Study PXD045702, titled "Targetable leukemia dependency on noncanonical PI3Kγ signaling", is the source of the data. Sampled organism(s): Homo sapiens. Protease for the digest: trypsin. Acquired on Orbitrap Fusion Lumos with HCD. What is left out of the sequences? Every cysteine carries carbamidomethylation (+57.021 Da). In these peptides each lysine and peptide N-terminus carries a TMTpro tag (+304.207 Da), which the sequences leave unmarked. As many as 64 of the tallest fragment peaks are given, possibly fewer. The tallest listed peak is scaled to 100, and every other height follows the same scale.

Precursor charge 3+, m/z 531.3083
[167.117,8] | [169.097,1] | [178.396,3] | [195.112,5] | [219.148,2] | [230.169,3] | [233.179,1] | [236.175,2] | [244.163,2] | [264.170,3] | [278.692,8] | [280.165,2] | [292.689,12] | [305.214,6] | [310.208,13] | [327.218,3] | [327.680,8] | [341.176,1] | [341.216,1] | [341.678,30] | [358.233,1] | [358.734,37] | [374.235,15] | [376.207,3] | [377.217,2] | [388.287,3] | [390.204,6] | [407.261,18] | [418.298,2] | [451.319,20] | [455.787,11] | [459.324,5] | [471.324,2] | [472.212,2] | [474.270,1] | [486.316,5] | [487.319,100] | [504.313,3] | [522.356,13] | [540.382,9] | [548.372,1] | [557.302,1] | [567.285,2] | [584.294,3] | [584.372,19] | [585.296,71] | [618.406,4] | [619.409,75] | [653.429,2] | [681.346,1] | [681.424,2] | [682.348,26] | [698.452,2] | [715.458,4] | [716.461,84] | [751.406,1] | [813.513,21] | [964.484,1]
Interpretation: S[Phospho]LPPPPPAK 99%
PTMs: phosphorylation on S1
Molecular formula: C59[13C]14H121N12[15N]4O20P
Precursor mass error: -0.1 ppm
Backbone bonds with an ion: 8 of 8
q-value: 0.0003
Protein match: Membrane-associated tyrosine- and threonine-specific cdc2-inhibitory kinase (PKMYT1, Q99640)
Location: 50-58
Neutral mass: 1590.903 Da
Order not shown by the fragments: none
Explained peaks:
487.319,b2-98
716.461,y4
619.409,y3
585.296,b2
358.734,y4^2+
682.348,b3
813.513,y5
451.319,y1
584.372,b3-98
407.261,y5^2+
522.356,y2
310.208,y3^2+
455.787,y6^2+
167.117,internal PP-28
305.214,tag ion
195.112,internal PP
504.313,y7^2+
472.212,b1
681.424,b4-98
567.285,b2-18
698.452,y4-18
557.302,a2
169.097,internal PA